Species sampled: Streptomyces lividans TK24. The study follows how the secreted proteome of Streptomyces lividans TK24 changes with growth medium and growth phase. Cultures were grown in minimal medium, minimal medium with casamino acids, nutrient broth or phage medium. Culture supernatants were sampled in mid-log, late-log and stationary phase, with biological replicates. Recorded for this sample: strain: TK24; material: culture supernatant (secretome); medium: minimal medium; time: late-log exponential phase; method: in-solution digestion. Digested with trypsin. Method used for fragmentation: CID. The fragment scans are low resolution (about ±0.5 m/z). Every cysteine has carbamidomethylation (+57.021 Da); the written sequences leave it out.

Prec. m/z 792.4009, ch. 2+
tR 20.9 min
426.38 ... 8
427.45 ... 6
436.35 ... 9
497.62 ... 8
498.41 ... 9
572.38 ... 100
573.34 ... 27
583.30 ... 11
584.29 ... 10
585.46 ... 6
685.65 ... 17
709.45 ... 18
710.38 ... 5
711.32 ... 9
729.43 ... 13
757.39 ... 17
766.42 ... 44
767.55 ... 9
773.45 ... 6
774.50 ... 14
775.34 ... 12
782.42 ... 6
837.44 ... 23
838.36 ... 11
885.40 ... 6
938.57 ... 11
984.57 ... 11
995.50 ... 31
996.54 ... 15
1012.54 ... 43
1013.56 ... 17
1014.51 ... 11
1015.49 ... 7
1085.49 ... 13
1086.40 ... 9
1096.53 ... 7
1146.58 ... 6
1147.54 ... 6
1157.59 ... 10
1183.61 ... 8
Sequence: TLWSTGTAGHPGATAR, probability 99%
Modified residues: none
Elemental formula: C68H106N22O22
Precursor error: +1.3 ppm
Intensity explained: 69%
Protein match: Secreted esterase (SLIV_22430, A0ABM5R5E8)
Taxon: Streptomyces lividans
Observed mass: 1582.787 Da
Peak labels:
  498.41 y11(2+)
  572.38 y6
  573.34 y6 iso1
  685.65 y14(2+)
  709.45 y7
  710.38 y7 iso1
  729.43 b7-18
  766.42 y8
  767.55 y8 iso1
  837.44 y9
  838.36 y9 iso1
  938.57 y10
  984.57 a10
  995.50 y11
  996.54 y11 iso1
  1012.54 b10
  1013.56 b10 iso1
  1096.53 y12
  1183.61 y13